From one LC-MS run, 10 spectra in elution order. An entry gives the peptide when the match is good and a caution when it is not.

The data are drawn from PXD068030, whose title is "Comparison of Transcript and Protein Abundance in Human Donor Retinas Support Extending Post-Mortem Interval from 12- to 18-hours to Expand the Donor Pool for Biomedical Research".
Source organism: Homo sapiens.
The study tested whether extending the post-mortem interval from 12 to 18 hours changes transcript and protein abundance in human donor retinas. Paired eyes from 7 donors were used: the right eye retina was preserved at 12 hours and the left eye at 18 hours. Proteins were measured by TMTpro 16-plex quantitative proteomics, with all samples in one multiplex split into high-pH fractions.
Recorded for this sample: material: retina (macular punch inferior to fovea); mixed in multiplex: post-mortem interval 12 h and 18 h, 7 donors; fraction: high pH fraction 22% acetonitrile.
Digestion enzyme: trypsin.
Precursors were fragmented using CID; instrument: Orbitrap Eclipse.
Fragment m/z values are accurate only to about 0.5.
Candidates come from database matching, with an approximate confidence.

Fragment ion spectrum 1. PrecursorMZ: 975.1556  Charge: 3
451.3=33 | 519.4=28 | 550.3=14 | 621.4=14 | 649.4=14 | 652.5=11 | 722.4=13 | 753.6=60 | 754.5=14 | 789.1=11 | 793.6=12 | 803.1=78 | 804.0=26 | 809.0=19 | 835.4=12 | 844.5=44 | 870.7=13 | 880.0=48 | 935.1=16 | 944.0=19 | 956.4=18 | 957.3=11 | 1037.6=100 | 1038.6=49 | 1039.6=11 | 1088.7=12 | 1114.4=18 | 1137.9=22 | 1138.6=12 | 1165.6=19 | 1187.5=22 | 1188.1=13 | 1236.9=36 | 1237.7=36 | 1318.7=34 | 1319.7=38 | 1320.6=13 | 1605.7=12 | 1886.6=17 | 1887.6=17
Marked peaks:
* 451.3 = y1
* 621.4 = y3
* 722.4 = y4
* 1037.6 = y7
* 519.4 = y7^2
* 1165.6 = y8
* 956.4 = b7
* 1114.4 = b9
* 809.0 = b15^2
* 844.5 = b16^2
* 880.0 = b17^2
* 1886.6 = b18
* 944.0 = b18^2
* 1236.9 = b24^2
* 835.4 = b16-H2O^2
* 935.1 = b18-H2O^2
* 957.3 = b7+i
* 1038.6 = y7+i
* 1887.6 = b18+i
Best match: (tmtpro)-ASGDASYSAGDSGDAAAQPAFTGIK(tmtpro)
Estimated probability: 90%
Share of listed intensity explained: 53% | Specificity: one end was not made by the enzyme

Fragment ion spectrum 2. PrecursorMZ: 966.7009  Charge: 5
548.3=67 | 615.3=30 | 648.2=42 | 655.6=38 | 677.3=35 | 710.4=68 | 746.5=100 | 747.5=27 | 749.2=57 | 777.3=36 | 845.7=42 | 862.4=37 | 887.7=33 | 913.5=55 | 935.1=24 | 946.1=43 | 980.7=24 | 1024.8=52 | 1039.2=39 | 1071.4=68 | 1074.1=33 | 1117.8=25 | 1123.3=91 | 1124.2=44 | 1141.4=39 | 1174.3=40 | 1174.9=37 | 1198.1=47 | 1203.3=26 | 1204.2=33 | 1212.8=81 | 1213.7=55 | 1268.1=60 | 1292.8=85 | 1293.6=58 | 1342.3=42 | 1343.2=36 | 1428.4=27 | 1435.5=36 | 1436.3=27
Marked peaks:
* 548.3 = y2
* 677.3 = y3
* 655.6 = y6^2
* 1212.8 = y16^2
* 1342.3 = y18^2
* 1435.5 = y20^2
* 746.5 = b12^2
* 887.7 = b15^2
* 980.7 = b17^2
* 1123.3 = b20^2
* 1203.3 = b21^2
* 1292.8 = y17^2 or y6-NH3
Best match: (tmtpro)-GPTPQRPGANPNPGQSVSVVC(cam)PMEEEEEAAVAEK(tmtpro)EPK(tmtpro) at M+1
Estimated probability: 80%

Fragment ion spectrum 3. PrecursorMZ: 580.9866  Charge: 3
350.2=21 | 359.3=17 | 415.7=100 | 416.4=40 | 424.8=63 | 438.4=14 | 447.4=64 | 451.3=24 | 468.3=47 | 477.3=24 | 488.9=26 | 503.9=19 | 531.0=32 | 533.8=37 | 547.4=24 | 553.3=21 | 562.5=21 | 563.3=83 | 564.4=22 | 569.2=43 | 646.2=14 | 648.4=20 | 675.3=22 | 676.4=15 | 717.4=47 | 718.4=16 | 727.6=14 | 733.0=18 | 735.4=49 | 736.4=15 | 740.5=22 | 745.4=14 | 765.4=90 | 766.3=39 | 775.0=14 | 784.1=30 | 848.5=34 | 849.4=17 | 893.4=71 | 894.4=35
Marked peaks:
* 416.4 = y3
* 563.3 = y4
* 765.4 = y6
* 893.4 = y7
* 447.4 = y7^2
* 503.9 = y8^2
* 648.4 = b3
* 735.4 = b4
* 848.5 = b5
* 488.9 = b6^2
* 727.6 = b10^2
* 784.1 = b11^2
* 438.4 = y7-H2O^2
* 717.4 = b4-H2O
* 775.0 = b11-H2O^2
* 547.4 = b2 or y9^2
* 564.4 = y4+i
* 718.4 = b4-H2O+i
* 736.4 = b4+i
* 766.3 = y6+i
* 849.4 = b5+i
* 894.4 = y7+i
Best match: (tmtpro)-EITSLQN(deam)SFQLR
Estimated probability: 95%
Share of listed intensity explained: 59%

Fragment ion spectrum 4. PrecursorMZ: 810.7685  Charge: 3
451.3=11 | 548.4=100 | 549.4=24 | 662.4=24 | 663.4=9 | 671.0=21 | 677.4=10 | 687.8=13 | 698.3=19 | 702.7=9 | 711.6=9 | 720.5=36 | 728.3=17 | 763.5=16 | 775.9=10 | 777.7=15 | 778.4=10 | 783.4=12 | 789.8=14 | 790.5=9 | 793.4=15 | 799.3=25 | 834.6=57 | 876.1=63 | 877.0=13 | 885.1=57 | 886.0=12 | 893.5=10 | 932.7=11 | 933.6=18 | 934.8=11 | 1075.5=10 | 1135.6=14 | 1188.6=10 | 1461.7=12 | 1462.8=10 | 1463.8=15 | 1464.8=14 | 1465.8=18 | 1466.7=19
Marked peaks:
* 451.3 = y1
* 548.4 = y2
* 662.4 = y3
* 763.5 = y4
* 775.9 = y11^2
* 671.0 = b9^2
* 720.5 = b10^2
* 834.6 = b12^2
* 885.1 = b13^2
* 876.1 = b13-H2O^2
* 549.4 = y2+i
* 663.4 = y3+i
Best match: (tmtpro)-ILADYDSEEVDLTNPK(tmtpro)
Estimated probability: 90%
Share of listed intensity explained: 54% | Specificity: one end was not made by the enzyme

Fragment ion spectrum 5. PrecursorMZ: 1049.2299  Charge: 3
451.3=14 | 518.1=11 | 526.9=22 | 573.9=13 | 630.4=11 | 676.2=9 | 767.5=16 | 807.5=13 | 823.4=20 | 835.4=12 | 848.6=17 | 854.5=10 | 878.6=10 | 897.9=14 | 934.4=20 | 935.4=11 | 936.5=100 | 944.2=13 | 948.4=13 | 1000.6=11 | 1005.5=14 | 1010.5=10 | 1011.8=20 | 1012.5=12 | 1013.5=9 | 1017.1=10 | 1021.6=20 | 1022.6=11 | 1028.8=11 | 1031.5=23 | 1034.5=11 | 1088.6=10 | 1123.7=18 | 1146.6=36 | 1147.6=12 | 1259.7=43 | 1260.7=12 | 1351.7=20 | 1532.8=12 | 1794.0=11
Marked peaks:
* 451.3 = y1
* 767.5 = y5
* 854.5 = y6
* 526.9 = y8^2
* 1123.7 = y9
* 1351.7 = y11
* 807.5 = y13^2
* 944.2 = y16^2
* 1000.6 = y17^2
* 934.4 = b6
* 573.9 = b8^2
* 1259.7 = b9
* 630.4 = b9^2
* 1532.8 = b12
* 848.6 = b13^2
* 897.9 = b14^2
* 1034.5 = y8-H2O
* 1146.6 = b8 or b19^2
* 935.4 = b6+i
* 1260.7 = b9+i
Best match: (tmtpro)-VQETGDIVISN(deam)AYVDLAPTSGTSAK(tmtpro)
Estimated probability: 80%

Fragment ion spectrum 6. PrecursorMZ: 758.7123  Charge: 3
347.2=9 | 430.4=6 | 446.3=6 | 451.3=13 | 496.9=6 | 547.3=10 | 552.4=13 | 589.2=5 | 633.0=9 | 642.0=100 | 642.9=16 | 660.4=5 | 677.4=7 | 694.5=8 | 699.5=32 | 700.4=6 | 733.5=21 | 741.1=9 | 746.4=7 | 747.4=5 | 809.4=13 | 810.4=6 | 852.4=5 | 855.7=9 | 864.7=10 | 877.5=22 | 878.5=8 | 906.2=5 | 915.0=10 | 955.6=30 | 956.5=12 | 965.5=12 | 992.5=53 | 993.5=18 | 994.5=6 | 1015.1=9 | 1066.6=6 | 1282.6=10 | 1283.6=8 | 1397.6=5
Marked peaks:
* 347.2 = y3
* 446.3 = y4
* 547.3 = y5
* 694.5 = y6
* 809.4 = y7
* 956.5 = y8
* 1282.6 = y11
* 642.0 = y11^2
* 1397.6 = y12
* 699.5 = y12^2
* 877.5 = b6
* 992.5 = b7
* 496.9 = b7^2
* 733.5 = b11^2
* 864.7 = b13^2
* 915.0 = b14^2
* 1015.1 = b16^2
* 633.0 = y11-H2O^2
* 746.4 = b5-H2O
* 855.7 = b13-H2O^2
* 955.6 = b15-H2O^2
* 810.4 = y7+i
* 878.5 = b6+i
* 993.5 = b7+i
* 1283.6 = y11+i
Best match: (tmtpro)-VGDTSLDPNDFDFTVTGR(me)
Estimated probability: 85%
Share of listed intensity explained: 78%

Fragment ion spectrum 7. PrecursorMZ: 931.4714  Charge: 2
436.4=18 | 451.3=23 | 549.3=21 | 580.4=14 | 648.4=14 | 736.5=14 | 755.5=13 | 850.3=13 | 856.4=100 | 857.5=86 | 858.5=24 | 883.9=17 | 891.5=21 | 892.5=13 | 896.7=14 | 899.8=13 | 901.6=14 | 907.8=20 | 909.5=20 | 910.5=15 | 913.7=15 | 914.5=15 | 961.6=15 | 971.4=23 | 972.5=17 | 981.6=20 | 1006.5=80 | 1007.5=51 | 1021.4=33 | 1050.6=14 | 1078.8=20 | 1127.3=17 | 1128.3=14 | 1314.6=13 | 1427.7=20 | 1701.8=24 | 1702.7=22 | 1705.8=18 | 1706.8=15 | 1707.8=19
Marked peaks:
* 451.3 = y3
* 580.4 = y4
* 856.4 = y6
* 971.4 = y7
* 436.4 = b1
* 549.3 = b2
* 648.4 = b3
* 891.5 = b5
* 1006.5 = b6
* 892.5 = b5+i
* 972.5 = y7+i
* 1007.5 = b6+i
Best match: (tmtpro)-MLVNEN(deam)FEEYLR
Estimated probability: 99%
Share of listed intensity explained: 41%

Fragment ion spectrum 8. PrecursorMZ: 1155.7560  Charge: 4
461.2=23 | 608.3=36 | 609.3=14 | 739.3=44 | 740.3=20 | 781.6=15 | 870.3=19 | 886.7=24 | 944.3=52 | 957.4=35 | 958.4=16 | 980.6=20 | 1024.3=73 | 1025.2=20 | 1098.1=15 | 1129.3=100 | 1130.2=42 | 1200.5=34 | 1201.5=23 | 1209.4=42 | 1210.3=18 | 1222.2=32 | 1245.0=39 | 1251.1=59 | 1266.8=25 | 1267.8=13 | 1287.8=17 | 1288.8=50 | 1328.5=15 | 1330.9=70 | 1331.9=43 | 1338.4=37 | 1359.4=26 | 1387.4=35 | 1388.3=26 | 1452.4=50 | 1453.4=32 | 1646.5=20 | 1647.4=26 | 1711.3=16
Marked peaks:
* 461.2 = y4
* 608.3 = y5
* 739.3 = y6
* 870.3 = y7
* 957.4 = y8
* 1200.5 = y10
* 1328.5 = y11
* 980.6 = y17^2
* 781.6 = b11^2
* 886.7 = b13^2
* 944.3 = b14^2
* 1024.3 = b15^2
* 1129.3 = b17^2
* 1209.4 = b18^2
* 1266.8 = b19^2
* 1330.9 = b20^2
* 1359.4 = b21^2
* 1387.4 = b22^2
* 1452.4 = b23^2
* 1646.5 = b26^2
* 609.3 = y5+i
* 740.3 = y6+i
* 958.4 = y8+i
* 1201.5 = y10+i
Best match: (tmtpro)-EGVM(ox)EFLLANHPLDC(cam)PIC(cam)DQGGEC(cam)DLQDQSMMFGNDR at M+1
Estimated probability: 75%
Next best: (tmtpro)-EGVM(ox)EFLLAN(deam)HPLDC(cam)PIC(cam)DQGGEC(cam)DLQDQSMMFGNDR, 10%

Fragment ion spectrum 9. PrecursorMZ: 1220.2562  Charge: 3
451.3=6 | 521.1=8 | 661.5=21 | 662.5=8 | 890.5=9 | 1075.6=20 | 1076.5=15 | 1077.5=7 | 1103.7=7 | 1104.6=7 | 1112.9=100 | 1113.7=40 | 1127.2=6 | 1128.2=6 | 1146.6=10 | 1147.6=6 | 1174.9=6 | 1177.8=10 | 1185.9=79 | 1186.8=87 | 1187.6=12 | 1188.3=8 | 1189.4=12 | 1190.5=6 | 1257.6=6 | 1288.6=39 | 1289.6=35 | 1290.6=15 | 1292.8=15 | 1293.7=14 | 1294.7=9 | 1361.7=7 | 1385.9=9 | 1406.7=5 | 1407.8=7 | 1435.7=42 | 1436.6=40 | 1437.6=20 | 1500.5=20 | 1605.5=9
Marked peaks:
* 451.3 = y1
* 661.5 = y3
* 890.5 = y5
* 1075.6 = y7
* 1146.6 = y8
* 1293.7 = y9
* 1406.7 = y10
* 1112.9 = y19^2
* 1185.9 = y20^2
* 1189.4 = b10
* 1288.6 = b11
* 1435.7 = b12
* 1127.2 = b21^2
* 1103.7 = y19-H2O^2
* 1407.8 = a12
* 662.5 = y3+i
* 1147.6 = y8+i
* 1190.5 = b10+i
* 1289.6 = b11+i
* 1294.7 = y9+i
* 1436.6 = b12+i
Best match: MYHDDDLADLVFPSSATADTSIFAGQNDPLK(tmtpro)
Estimated probability: 90%
Share of listed intensity explained: 61%

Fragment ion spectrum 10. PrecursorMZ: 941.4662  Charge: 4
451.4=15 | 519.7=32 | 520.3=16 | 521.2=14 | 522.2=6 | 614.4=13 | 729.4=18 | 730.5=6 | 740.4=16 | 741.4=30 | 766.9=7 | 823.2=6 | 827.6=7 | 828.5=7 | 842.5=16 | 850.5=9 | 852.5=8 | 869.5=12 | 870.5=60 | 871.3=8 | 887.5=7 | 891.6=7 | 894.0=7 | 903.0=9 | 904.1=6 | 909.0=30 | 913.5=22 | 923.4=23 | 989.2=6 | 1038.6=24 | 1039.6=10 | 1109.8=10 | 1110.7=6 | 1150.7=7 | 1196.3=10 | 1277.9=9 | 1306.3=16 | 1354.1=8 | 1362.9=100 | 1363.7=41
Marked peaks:
* 451.4 = y1
* 614.4 = y2
* 729.4 = y3
* 842.5 = y4
* 1038.6 = y6
* 519.7 = y6^2
* 823.2 = y12^2
* 740.4 = y17^3
* 870.5 = y20^3
* 894.0 = b12^2
* 1277.9 = b19^2
* 1306.3 = b20^2
* 1362.9 = b21^2
* 1354.1 = b21-NH3^2 or b21-H2O^2
* 730.5 = y3+i
* 1039.6 = y6+i
Best match: (tmtpro)-EFTDLMIEMEDQTN(deam)DVHEAGIPVLDYK(tmtpro) at M+1
Estimated probability: 80%
Next best: (tmtpro)-EFTDLMIEMEDQ(deam)TNDVHEAGIPVLDYK(tmtpro) at M+1, 10%